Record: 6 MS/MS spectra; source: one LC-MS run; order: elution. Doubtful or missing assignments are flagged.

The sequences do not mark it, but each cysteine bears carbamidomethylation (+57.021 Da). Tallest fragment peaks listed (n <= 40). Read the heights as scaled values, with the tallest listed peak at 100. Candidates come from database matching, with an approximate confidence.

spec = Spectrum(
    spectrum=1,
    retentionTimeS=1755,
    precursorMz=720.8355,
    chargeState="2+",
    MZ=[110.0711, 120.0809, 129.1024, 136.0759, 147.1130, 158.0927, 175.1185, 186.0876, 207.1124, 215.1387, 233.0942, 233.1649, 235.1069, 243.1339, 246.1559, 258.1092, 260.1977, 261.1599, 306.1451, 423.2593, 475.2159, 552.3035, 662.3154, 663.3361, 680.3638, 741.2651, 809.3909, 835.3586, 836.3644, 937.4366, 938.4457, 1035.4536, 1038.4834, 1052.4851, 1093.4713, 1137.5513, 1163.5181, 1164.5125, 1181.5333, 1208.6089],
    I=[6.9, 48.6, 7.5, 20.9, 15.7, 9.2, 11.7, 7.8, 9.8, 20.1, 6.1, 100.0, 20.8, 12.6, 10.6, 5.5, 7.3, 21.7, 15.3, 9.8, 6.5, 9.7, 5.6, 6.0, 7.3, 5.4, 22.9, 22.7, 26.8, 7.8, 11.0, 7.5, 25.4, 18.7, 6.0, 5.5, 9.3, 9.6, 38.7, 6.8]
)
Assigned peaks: [(147.11, "y1 +K"), (835.36, "y8"), (243.13, "b2 +EI"), (129.10, "y1-18"), (1181.53, "y11-17"), (475.22, "b4-18"), (215.14, "a2"), (136.08, "Y immonium")]
Peptide call: EIYSLPTGDSCAK
Assignment confidence: 90%
Formula: C61H97N15O23S | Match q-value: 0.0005 | Neutral mass: 1439.656 Da

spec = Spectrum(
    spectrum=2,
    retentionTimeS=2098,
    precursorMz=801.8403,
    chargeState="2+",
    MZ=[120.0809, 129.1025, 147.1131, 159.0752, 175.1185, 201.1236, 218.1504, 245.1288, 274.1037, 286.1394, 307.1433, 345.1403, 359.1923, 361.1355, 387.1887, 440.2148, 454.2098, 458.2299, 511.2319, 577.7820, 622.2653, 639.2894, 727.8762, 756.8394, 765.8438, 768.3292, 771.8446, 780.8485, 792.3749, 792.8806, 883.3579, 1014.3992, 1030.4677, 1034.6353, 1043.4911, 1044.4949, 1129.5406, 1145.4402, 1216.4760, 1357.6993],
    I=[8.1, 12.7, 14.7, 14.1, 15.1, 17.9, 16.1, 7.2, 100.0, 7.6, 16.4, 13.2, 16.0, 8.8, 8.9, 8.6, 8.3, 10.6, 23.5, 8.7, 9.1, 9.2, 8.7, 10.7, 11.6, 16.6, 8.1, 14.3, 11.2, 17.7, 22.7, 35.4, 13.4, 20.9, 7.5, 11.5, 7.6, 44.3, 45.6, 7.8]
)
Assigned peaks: [(147.11, "y1 +K"), (307.14, "y2 +C"), (454.21, "y3 +F"), (511.23, "y4 +G"), (639.29, "y5 +Q"), (768.33, "y6 +E"), (883.36, "y7 +D"), (1014.40, "y8 +M"), (1145.44, "y9 +M"), (1216.48, "y10 +A"), (159.08, "b2 +TG"), (274.10, "b3 +D"), (387.19, "b4 +I"), (458.23, "b5 +A"), (129.10, "y1-18"), (622.27, "y5-17"), (440.21, "b5-18"), (359.19, "a4"), (286.14, "int GDI"), (120.08, "F immonium")]
Peptide call: TGDIAMMDEQGFCK
Assignment confidence: 90%
Formula: C65H103N17O24S3 | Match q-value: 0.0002 | Neutral mass: 1601.666 Da

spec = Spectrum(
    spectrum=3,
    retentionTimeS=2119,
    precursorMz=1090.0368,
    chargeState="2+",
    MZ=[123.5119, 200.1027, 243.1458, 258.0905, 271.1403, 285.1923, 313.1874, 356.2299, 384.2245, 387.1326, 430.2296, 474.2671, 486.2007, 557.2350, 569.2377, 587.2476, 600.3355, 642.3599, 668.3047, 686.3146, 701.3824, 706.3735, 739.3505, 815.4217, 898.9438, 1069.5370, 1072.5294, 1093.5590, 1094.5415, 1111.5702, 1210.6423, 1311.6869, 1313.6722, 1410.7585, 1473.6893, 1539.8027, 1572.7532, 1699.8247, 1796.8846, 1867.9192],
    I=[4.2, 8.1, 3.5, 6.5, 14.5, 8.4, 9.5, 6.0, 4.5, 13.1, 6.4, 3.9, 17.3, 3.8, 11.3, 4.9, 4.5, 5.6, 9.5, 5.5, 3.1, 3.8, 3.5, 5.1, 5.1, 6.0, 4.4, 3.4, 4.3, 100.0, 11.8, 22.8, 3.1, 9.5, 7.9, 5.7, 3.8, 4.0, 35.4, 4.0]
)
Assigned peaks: [(474.27, "y5"), (1069.54, "y11"), (1313.67, "y13 +MI"), (1473.69, "y14 +C"), (1572.75, "y15 +V"), (706.37, "b6")]
Peptide call: KSDIYVCMISSAHNVAAQGK
Assignment confidence: 90%
Formula: C92H151N27O30S2 | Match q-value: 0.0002 | Neutral mass: 2178.059 Da

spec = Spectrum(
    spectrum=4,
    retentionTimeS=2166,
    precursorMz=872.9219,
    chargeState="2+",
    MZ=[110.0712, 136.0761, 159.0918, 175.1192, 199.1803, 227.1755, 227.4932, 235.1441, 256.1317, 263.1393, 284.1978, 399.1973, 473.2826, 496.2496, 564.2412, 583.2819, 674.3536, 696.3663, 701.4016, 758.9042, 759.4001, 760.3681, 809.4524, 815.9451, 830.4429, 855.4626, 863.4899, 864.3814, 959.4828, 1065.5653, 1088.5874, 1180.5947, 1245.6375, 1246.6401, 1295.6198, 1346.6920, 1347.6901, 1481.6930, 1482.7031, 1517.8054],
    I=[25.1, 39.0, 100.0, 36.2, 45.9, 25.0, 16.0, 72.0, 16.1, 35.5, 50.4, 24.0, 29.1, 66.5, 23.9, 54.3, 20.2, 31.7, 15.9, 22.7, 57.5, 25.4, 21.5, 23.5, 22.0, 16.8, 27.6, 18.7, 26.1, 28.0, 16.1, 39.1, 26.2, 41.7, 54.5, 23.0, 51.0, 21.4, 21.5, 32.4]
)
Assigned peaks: [(399.20, "y3 +HDK"), (496.25, "y4 +P"), (583.28, "y5 +S"), (1482.70, "y13"), (263.14, "b2 +VY"), (235.14, "a2"), (110.07, "H immonium"), (136.08, "Y immonium"), (159.09, "W immonium")]
Peptide call: VYWENGAQITSPHDK
Assignment confidence: 90%
Formula: C78H113N21O25 | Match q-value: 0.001 | Neutral mass: 1743.829 Da
Probably mixed in: LIGLTGTKEEIDQVAR (2+), giving y1 175.12, b2 227.18, b3 284.20, y4 473.28, y8 959.48, y11 1245.64, y12 1346.69

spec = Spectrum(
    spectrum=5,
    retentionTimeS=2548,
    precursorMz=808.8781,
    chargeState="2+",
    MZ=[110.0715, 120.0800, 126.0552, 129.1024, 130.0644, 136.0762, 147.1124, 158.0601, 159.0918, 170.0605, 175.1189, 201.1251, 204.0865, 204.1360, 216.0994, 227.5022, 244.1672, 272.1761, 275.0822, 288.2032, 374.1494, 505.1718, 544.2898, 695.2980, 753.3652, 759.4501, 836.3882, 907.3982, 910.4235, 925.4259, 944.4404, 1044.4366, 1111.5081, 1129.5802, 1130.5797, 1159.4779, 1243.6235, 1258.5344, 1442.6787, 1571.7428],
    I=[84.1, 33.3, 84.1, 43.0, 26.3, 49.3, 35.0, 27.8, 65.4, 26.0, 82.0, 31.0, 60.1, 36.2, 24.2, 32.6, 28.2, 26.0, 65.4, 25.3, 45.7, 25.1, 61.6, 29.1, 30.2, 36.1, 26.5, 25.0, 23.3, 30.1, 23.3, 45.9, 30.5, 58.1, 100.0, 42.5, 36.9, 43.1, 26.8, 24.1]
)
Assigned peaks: [(147.11, "y1 +K"), (544.29, "y4 +PYH"), (944.44, "y8"), (1243.62, "y10 +WI"), (275.08, "b2 +CN"), (374.15, "b3 +V"), (129.10, "y1-18"), (110.07, "H immonium"), (136.08, "Y immonium"), (159.09, "W immonium")]
Peptide call: CNVWILDGDPYHK
Assignment confidence: 90%
Formula: C73H105N19O21S | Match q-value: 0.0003 | Neutral mass: 1615.742 Da

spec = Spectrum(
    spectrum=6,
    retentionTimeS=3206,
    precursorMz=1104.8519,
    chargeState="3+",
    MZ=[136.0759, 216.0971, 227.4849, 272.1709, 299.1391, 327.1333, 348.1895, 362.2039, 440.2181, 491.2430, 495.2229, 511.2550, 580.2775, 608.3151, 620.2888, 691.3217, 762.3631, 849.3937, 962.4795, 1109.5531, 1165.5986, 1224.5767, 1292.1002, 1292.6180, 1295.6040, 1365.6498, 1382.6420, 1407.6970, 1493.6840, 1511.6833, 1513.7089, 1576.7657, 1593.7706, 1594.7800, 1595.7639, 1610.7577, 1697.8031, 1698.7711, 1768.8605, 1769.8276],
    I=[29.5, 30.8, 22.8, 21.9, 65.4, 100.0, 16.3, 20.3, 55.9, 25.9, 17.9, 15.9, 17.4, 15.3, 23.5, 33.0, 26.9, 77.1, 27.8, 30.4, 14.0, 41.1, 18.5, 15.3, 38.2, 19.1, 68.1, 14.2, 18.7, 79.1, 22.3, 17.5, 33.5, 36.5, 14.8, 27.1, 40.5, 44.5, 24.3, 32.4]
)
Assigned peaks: [(1365.65, "y11"), (1576.77, "y13 +PN"), (216.10, "b2 +SQ"), (1382.64, "y24-18^2+"), (327.13, "b3-18"), (348.19, "int ISF"), (136.08, "Y immonium")]
Peptide call: SQEGESIAEEISFLESPNPENKDYEELTK
Assignment confidence: 60%
Alternative assignments: anything else 40%
Neutral mass: 3311.534 Da
Probably mixed in: YYLASVESADFISAAEESQK (2+), giving y3 362.20, b3 440.22, y4 491.24, b4 511.26, y5 620.29, y6 691.32, y7 762.36, y8 849.39, y9 962.48, y10 1109.55, y11 1224.58, y12 1295.60, y14 1511.68, y15 1610.76

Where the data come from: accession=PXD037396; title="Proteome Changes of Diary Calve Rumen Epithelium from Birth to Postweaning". Sample species: Bos taurus. The sample: strain: Holstein; material: rumen epithelium. Protease: trypsin. The instrument in this experiment was Q Exactive HF; ions were fragmented by HCD.